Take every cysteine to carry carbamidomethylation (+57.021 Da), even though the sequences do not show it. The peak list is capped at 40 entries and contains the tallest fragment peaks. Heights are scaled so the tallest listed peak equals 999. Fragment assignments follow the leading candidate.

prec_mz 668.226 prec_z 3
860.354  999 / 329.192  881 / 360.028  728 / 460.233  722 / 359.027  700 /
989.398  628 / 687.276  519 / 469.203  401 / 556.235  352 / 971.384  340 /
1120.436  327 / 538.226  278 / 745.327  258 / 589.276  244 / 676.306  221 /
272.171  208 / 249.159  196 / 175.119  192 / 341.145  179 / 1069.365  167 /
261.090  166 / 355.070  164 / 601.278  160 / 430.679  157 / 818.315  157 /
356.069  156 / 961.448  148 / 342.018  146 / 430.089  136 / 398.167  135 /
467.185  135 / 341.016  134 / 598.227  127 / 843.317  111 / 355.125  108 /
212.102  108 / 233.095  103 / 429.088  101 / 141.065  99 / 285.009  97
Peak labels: 175.119: y1 | 272.171: y2 | 329.192: y3 | 460.233: y4 | 589.276: y5 | 676.306: y6 | 745.327: y7-H3PO4 | 860.354: y8-H3PO4 | 430.679: y8-H3PO4^2+ | 989.398: y9-H3PO4 | 1069.365: y9-H2O | 1120.436: y10-H3PO4 | 141.065: b2-H3PO4 | 212.102: b3-H3PO4 | 341.145: b4-H3PO4 | 398.167: b5-H3PO4 | 469.203: b6-H3PO4 | 556.235: b7-H3PO4 | 687.276: b8-H3PO4 | 818.315: b9-H3PO4 | 233.095: int. ME-CO | 261.090: int. ME
Peptide: AS(+79.97)AEGASMMEDS(+79.97)SEMGPR
Certainty: 95%
Theoretical neutral mass: 2001.6557 Da
Explained intensity: 65%
Backbone bonds with an ion: 6 of 17

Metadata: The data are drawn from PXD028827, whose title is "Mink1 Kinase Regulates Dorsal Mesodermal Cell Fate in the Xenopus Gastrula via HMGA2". Taxonomy: Xenopus tropicalis. Sample conditions: material: whole embryo lysate, soluble fraction; genotype: mink1 crispant; treatment: Cas9 with mink1 sgRNA injection; time: stage 11.5. Acquisition was done on LTQ Orbitrap Elite.